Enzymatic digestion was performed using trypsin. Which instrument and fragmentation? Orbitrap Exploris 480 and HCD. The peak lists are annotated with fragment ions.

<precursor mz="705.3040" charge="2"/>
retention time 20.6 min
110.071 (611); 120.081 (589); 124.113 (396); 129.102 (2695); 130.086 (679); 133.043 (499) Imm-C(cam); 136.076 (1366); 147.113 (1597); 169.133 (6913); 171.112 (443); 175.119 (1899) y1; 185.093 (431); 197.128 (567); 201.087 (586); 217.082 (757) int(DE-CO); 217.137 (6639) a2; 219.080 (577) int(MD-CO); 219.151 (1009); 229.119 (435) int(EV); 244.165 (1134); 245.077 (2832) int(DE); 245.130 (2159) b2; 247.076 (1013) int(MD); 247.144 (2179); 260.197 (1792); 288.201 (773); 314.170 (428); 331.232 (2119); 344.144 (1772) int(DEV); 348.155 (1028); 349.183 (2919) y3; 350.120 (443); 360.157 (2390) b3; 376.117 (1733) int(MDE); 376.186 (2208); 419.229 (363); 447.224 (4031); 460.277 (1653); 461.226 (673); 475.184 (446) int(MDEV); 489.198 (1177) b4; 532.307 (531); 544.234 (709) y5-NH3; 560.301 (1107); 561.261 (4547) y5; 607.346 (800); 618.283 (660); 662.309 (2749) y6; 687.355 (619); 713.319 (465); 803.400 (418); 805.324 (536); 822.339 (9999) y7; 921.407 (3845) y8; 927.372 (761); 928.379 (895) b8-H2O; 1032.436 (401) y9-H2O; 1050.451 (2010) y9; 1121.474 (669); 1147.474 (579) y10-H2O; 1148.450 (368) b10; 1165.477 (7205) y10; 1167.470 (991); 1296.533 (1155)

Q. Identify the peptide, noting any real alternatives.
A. LMDEVC(+57.02)TPDSSR [0.99]

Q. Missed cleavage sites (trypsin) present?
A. None.

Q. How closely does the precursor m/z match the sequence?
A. From the calculated m/z, 705.3054, an error of -2.0 ppm follows.